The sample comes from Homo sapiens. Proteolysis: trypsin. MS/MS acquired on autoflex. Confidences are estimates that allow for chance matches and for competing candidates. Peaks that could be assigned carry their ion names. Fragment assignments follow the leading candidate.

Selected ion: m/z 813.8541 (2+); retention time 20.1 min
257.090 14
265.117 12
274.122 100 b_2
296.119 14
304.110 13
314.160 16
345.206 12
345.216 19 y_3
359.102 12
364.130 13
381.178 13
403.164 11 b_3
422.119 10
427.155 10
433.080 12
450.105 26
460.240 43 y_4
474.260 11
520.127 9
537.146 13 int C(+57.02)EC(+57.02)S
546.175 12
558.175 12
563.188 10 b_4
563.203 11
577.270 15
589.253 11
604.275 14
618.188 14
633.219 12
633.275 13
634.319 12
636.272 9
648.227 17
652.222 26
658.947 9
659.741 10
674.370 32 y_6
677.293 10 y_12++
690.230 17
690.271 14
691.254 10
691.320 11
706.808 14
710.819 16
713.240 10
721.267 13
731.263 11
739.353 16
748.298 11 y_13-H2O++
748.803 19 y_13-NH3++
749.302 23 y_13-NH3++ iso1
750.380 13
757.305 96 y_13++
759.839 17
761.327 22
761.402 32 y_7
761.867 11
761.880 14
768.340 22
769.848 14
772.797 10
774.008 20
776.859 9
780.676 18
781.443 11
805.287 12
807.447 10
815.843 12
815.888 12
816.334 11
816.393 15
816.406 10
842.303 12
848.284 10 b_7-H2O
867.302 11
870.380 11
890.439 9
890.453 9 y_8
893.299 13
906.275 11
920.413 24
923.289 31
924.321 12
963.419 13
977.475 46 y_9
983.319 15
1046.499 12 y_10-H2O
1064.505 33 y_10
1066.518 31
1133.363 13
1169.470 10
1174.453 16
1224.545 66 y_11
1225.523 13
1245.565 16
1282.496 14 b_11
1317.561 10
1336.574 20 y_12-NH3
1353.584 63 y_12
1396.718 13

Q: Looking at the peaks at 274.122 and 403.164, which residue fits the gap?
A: For a gap of 129.042, the match is glutamate (E), with residue mass 129.043.

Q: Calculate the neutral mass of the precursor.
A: Using (m/z − 1.00728) × 2, the mass is 1625.694 Da.

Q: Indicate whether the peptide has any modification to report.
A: Modified: yes (carbamidomethylation on C2 and carbamidomethylation on C4).

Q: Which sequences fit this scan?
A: IC(+57.02)EC(+57.02)SSESTLDPTK, probability 0.99

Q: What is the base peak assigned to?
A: m/z 274.122 is labelled b_2, which refers to the first 2 residues (IC), charge 1+.

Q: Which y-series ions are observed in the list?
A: y3, y4, y6, y7, y8, y9, y10, y11, y12 and y13.

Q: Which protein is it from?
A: Fibrillin-1 (FBN1, P35555), residues 829 to 842.

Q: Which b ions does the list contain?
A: b2, b3, b4 and b11.